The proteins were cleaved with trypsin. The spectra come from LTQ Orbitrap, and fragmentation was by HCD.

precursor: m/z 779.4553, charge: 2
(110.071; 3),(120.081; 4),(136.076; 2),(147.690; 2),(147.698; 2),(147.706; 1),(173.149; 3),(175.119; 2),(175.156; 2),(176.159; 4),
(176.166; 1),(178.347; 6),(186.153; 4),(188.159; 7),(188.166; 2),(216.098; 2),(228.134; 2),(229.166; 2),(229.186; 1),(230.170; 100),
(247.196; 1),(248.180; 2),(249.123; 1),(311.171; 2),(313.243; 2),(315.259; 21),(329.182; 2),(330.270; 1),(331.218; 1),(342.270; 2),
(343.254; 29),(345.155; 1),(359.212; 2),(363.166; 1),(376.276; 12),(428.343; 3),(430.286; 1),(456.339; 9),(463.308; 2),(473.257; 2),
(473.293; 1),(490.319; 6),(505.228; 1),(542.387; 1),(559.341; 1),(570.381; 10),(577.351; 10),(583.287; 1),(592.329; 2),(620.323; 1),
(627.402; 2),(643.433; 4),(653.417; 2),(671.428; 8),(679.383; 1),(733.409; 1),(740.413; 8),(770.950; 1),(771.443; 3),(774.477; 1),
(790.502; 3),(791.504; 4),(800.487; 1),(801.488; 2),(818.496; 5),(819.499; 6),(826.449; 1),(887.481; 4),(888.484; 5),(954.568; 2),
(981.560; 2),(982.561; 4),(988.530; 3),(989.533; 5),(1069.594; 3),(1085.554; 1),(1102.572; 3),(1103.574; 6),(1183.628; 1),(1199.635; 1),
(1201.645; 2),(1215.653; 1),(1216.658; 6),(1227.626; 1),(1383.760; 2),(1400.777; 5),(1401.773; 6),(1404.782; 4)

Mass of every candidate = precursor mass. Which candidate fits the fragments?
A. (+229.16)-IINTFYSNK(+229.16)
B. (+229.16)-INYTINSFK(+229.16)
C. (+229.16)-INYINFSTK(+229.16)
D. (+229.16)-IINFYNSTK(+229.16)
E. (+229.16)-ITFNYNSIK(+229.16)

Best fit: A

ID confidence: 0.99
Fragment matches:
120.081 imm. F
136.076 imm. Y
230.170 tag ion
311.171 INT-H2O internal
315.259 a_1+
329.182 INT internal
343.254 b_1+
345.155 NTF-H2O internal
363.166 NTF internal
376.276 y_1+
428.343 a_2+
456.339 b_2+
473.293 y_2-NH3+
490.319 y_2+
542.387 a_3+
559.341 y_3-H2O+
570.381 b_3+
577.351 y_3+
643.433 a_4+
653.417 b_4-H2O+
671.428 b_4+
740.413 y_4+
790.502 a_5+
800.487 b_5-H2O+
818.496 b_5+
887.481 y_5+
981.560 b_6+
988.530 y_6+
1085.554 y_7-NH3+
1102.572 y_7+
1215.653 y_8+